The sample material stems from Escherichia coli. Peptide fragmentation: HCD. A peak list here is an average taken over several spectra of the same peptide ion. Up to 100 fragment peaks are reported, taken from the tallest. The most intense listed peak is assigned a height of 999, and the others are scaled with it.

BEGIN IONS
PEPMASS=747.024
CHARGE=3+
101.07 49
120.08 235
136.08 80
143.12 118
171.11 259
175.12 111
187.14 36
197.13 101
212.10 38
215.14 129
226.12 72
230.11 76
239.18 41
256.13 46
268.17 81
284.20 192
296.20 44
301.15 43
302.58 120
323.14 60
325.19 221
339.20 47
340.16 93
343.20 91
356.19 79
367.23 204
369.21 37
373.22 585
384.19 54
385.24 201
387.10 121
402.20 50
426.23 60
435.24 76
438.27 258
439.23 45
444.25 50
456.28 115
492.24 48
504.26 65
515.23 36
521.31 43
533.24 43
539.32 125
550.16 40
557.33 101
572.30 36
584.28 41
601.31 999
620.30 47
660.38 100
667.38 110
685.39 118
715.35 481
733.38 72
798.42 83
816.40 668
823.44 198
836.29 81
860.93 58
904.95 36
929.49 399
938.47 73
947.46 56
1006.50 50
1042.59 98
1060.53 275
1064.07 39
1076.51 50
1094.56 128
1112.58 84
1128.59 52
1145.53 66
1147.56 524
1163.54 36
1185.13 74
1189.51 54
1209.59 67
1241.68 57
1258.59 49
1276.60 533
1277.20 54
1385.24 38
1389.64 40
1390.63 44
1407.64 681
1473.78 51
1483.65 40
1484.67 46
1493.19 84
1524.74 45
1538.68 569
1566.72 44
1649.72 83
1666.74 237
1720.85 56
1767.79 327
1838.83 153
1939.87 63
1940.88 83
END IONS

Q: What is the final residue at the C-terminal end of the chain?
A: R = arginine.

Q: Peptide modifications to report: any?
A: Yes, it bears oxidation on M8.

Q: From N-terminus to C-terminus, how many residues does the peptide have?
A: The peptide has 20 residues.

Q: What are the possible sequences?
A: AVITATQM[+15.9949]MESMITNPMPTR (confidence 85%) or AVITATQMM[+15.9949]ESMITNPMPTR (confidence 15%)
Same sequence; the site is what is uncertain.

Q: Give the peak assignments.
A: 601.31 -> y5; 1407.64 -> y12; 816.40 -> y7; 373.22 -> y3; 1276.60 -> y11; 1147.56 -> y10; 715.35 -> y6; 929.49 -> y8; 1060.53 -> y9; 171.11 -> b2; 438.27 -> b5-H2O; 367.23 -> b4-H2O; 385.24 -> b4; 284.20 -> b3; 215.14 -> int. IT; 539.32 -> b6-H2O; 143.12 -> a2; 685.39 -> b7; 456.28 -> b5; 175.12 -> y1; 557.33 -> b6; 197.13 -> int. IT-H2O; 356.19 -> y3-NH3; 230.11 -> int. TQ; 504.26 -> y4; 426.23 -> int. ITNP; 402.20 -> int. TATQ; 101.07 -> imm(Q); 1258.59 -> y11-H2O; 1390.63 -> y12-H2O 13C; 301.15 -> int. ATQ; 584.28 -> y5-NH3; 1389.64 -> y12-H2O; 212.10 -> int. NP; 187.14 -> int. IT-CO

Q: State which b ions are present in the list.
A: b2, b3, b4, b5, b6 and b7.

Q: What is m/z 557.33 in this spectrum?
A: The signal at m/z 557.33 is annotated b6: the first 6 residues (AVITAT), charge 1+.

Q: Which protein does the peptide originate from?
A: Pyruvate kinase II (pykA, P21599), residues 279 to 298.

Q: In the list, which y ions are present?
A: y1, y3, y4, y5, y6, y7, y8, y9, y10, y11 and y12.